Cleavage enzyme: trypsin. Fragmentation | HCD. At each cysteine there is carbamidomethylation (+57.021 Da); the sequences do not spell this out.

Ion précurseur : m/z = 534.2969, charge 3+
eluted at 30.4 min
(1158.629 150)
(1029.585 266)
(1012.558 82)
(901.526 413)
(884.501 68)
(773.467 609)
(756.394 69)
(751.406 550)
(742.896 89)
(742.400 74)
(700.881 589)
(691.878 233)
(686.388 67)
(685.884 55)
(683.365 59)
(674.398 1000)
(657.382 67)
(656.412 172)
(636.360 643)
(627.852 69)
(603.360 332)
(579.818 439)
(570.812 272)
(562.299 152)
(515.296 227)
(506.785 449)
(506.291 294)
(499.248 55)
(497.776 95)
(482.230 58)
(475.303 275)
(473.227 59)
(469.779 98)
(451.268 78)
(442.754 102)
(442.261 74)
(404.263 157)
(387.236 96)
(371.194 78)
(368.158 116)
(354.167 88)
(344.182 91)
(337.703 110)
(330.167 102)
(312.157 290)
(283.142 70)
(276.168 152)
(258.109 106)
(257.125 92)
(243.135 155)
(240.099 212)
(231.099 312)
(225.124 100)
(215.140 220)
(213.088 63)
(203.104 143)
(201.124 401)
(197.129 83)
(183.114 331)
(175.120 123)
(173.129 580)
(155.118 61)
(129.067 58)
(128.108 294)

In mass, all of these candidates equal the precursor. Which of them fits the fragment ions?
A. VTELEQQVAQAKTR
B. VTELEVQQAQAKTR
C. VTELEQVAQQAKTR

A

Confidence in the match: very strong
Peak labels:
173.129 a2
175.120 y1
183.114 b2-18
201.124 b2
203.104 internal TE-28
213.088 internal TE-18
215.140 internal EL-28
225.124 internal EL-18
231.099 internal TE
240.099 internal EQ-18
243.135 internal EL
257.125 internal QQ
258.109 internal EQ
276.168 y2
312.157 b3-18
330.167 b3
337.703 y6^2
344.182 internal TEL
371.194 internal LEQ
387.236 y7^2
404.263 y3
442.261 y8-18^2
442.754 y8-17^2
451.268 y8^2
473.227 internal TELE
475.303 y4
506.291 y9-18^2
506.785 y9-17^2
515.296 y9^2
570.812 y10-18^2
579.818 y10^2
603.360 y5
627.852 y11-17^2
636.360 y11^2
674.398 y6
691.878 y12-18^2
700.881 y12^2
742.400 y13-18^2
742.896 y13-17^2
751.406 y13^2
773.467 y7
884.501 y8-17
901.526 y8
1012.558 y9-17
1029.585 y9
1158.629 y10